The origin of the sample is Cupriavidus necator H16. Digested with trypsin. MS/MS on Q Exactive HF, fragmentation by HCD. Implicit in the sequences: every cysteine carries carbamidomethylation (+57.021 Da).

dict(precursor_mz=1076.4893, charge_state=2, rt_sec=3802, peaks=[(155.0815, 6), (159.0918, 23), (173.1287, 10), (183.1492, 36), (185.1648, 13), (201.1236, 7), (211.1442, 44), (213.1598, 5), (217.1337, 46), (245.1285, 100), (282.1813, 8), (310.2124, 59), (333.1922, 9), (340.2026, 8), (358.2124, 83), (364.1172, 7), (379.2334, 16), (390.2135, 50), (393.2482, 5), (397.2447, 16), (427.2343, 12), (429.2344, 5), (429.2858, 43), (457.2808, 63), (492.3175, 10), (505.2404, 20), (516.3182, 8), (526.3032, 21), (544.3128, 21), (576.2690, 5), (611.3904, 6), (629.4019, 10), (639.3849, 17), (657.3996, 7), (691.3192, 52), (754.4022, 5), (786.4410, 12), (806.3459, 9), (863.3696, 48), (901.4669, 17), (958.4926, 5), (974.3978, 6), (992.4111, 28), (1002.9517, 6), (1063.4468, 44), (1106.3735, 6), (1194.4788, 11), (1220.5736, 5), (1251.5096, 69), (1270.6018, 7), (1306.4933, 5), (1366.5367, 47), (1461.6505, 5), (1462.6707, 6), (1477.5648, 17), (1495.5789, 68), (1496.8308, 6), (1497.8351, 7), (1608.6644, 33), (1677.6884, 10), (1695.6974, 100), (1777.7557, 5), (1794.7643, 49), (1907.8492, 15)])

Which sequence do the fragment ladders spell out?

Precursor m/z 1076.4893, charge 2+, neutral mass 2150.964 Da.

y fragments, read from the C-terminus, starting with one water and one proton (19.018):
y2 333.1922: +314.1744 = a gap that fits K + W (order open)
y3 390.2135: +57.0213 = G
y4 505.2404: +115.0269 = D
y5 691.3192: +186.0788 = W
y6 806.3459: +115.0267 = D
y7 863.3696: +57.0237 = G
y8 992.4111: +129.0415 = E
y9 1063.4468: +71.0357 = A
y10 1194.4788: +131.0320 = M
y11 1251.5096: +57.0308 = G
y12 1366.5367: +115.0271 = D
y13 1495.5789: +129.0422 = E
y14 1608.6644: +113.0855 = L/I
y15 1695.6974: +87.0330 = S
y16 1794.7643: +99.0669 = V
y17 1907.8492: +113.0849 = L/I
Step from the final y ion to the whole peptide (MH+): 244.12 = a gap that fits F + P, or L/I + M (order open)

b series, N-terminal end first, starting from the mass of a proton (1.007):
b2 245.1285: +244.1212 = a gap that fits F + P, or L/I + M (order open)
b3 358.2124: +113.0839 = L/I
b4 457.2808: +99.0684 = V
b5 544.3128: +87.0320 = S
b6 657.3996: +113.0868 = L/I
b7 786.4410: +129.0414 = E
b8 901.4669: +115.0259 = D
b9 958.4926: +57.0257 = G
b 1461.6505: +503.1579 = an unread stretch

Combined: (244.1212 Da)LVSLEDGMAEGDWDG(314.1744 Da). These steps give only the mass of each gap. L is written for L/I.

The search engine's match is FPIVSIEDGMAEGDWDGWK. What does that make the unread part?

244.1212 = FP (calculated 244.121)
314.1744 = WK (calculated 314.174)
Total: 2150.962 Da calculated, 2150.964 Da from the precursor.

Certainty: 99%
Ion assignments:
W immonium 159.0918
int SI-CO 173.1287
int PI-CO 183.1492
int IV-CO 185.1648
int SI 201.1236
int PI 211.1442
int IV 213.1598
a2 217.1337
b2 245.1285
int PIV 310.2124
y2 333.1922
b3-H2O 340.2026
b3 358.2124
y3 390.2135
int PIVS 397.2447
int VSIE 429.2344
a4 429.2858
b4 457.2808
y4 505.2404
a5 516.3182
b5-H2O 526.3032
b5 544.3128
a6 629.4019
b6-H2O 639.3849
b6 657.3996
y5 691.3192
b7 786.4410
y6 806.3459
y7 863.3696
b8 901.4669
b9 958.4926
y8-H2O 974.3978
y8 992.4111
y18++ 1002.9517
y9 1063.4468
y10 1194.4788
y11 1251.5096
y12 1366.5367
b14 1461.6505
y13-H2O 1477.5648
y13 1495.5789
y14 1608.6644
y15-H2O 1677.6884
y15 1695.6974
y16 1794.7643
y17 1907.8492